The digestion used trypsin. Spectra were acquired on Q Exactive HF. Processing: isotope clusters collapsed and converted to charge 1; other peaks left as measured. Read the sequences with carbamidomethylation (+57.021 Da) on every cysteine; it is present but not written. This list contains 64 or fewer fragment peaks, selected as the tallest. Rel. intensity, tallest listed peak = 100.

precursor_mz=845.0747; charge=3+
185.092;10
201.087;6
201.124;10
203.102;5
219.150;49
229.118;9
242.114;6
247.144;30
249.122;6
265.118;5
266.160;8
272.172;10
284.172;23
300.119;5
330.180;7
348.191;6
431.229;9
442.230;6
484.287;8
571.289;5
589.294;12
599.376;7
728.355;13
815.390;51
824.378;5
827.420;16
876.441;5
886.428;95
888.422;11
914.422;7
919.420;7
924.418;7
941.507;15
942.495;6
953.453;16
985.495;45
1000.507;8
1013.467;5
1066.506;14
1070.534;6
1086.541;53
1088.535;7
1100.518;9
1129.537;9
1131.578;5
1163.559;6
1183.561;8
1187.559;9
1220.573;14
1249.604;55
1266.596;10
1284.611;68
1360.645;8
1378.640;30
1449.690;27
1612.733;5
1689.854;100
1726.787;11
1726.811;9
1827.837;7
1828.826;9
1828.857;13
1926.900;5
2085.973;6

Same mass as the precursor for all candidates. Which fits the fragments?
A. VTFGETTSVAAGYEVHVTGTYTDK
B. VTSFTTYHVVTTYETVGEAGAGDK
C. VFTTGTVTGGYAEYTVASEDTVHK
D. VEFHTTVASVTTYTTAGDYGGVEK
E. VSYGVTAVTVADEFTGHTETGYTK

C, peptide VFTTGTVTGGYAEYTVASEDTVHK. A count of matched b and y ions gives 4 for A, 2 for B, 18 for C, 3 for D and 1 for E.

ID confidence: very strong
Assigned peaks: int(TT-H2O) at 185.09, int(AE) at 201.09, int(TV) at 201.12, int(TT) at 203.10, a2+ at 219.15, b2+ at 247.14, int(FT) at 249.12, int(YT) at 265.12, y2-H2O+ at 266.16, y2+ at 284.17, b3-H2O+ at 330.18, b3+ at 348.19, b4-H2O+ at 431.23, y4+ at 484.29, b6-H2O+ at 589.29, y6+ at 728.36, y7+ at 815.39, y8+ at 886.43, y17++ at 914.42, y9+ at 985.50, y10+ at 1086.54, y11+ at 1249.60, b13-H2O+ at 1266.60, b13+ at 1284.61, y12-H2O+ at 1360.65, y12+ at 1378.64, y13+ at 1449.69, y14+ at 1612.73, y16+ at 1726.79, y17+ at 1827.84, y17+ isotope at 1828.83, y18+ at 1926.90